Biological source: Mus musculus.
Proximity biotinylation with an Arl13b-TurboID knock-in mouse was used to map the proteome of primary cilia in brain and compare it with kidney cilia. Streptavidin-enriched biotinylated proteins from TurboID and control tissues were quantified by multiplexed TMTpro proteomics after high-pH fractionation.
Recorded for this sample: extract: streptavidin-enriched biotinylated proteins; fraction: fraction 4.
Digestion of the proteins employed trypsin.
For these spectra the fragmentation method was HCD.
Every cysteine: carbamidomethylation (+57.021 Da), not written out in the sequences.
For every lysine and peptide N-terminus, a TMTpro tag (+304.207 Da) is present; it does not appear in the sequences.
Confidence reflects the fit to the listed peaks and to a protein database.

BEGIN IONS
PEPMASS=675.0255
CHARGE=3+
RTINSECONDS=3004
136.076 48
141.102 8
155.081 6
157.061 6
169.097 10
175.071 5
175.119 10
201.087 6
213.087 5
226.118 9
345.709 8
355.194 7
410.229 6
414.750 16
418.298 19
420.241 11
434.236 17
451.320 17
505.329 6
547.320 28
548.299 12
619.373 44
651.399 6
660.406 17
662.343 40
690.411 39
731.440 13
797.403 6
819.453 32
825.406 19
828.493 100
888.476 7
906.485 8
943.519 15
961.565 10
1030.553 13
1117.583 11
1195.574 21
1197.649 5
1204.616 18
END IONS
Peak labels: 175.119 y(1)+ +R | 434.236 y(4)+ +STA | 547.320 y(5)+ +L | 660.406 y(6)+ +I | 731.440 y(7)+ +A | 828.493 y(8)+ +P | 414.750 y(8)++ | 943.519 y(9)+ +D | 1030.553 y(10)+ +S | 1117.583 y(11)+ +S | 1204.616 y(12)+ +S | 418.298 b(1)+ +L | 505.329 b(2)+ +S | 619.373 b(3)+ +N | 690.411 b(4)+ +A | 819.453 b(5)+ +E | 906.485 b(6)+ +S | 1195.574 b(9)+ +SSD | 888.476 b(6)-H2O+ | 141.102 internal PA-CO | 157.061 internal SS-H2O | 169.097 internal PA | 175.071 internal SS | 201.087 internal AE | 213.087 internal DP
Candidate: LSNAESSSDPAILSTAR, probability 99%
Modified residues: only the fixed ones | Molecular formula: C78[13C]7H144N22[15N]2O32 | Explained intensity: 69% | Cleavages seen: 14 of 16 | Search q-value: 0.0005 | Source protein: CST complex subunit STN1 (Stn1, Q8K2X3) | Location: 99-115 | Taxon: Mus musculus | Stretches of unproven order: S14-A16